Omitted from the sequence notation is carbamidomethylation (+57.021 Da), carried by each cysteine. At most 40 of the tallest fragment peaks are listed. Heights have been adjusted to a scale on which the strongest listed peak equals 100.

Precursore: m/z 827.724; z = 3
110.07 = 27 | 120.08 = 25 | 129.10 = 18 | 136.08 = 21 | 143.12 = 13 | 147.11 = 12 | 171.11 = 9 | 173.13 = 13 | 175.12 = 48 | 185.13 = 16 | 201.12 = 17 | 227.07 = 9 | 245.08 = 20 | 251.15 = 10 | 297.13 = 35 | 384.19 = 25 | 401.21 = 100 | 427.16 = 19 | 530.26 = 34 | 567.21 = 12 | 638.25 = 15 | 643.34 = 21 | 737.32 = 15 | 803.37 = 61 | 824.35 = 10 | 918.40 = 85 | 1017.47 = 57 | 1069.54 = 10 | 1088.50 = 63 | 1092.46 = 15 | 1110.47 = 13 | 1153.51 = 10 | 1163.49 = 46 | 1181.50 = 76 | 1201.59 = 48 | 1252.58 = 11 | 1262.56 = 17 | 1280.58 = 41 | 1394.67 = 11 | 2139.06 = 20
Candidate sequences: {"EDLSVAEHDNAVLAVDCLEPER": "very strong"}
Theoretical neutral mass: 2480.1489 Da
Share of listed intensity explained: 79%
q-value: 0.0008
Measured neutral mass: 2480.150 Da
Explained peaks: 175.12 [y1+ +R], 401.21 [y3+ +PE], 530.26 [y4+ +E], 643.34 [y5+ +L], 803.37 [y6+ +C], 918.40 [y7+ +D], 1017.47 [y8+ +V], 1088.50 [y9+ +A], 1201.59 [y10+ +L], 245.08 [b2+ +ED], 1110.47 [b10+], 1181.50 [b11+ +A], 1280.58 [b12+ +V], 384.19 [y3-NH3+], 227.07 [b2-H2O+], 1092.46 [b10-H2O+], 1163.49 [b11-H2O+], 1262.56 [b12-H2O+], 1153.51 [a11+], 1252.58 [a12+], 143.12 [internal VA-CO], 171.11 [internal VA], 173.13 [internal LS-CO], 185.13 [internal LA], 201.12 [internal LS], 110.07 [imm. H]

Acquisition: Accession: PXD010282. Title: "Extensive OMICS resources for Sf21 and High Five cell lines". Species in the dataset: Spodoptera frugiperda and Trichoplusia ni. Sample details: strain: Sf21; material: cells; extract: tryptic peptides, high pH reversed-phase prefractionated; method: MaxQuant Andromeda peak list, HCD FTMS. Proteins were digested with trypsin. Where isotope peaks gave a fragment's charge, it was converted to its singly charged m/z.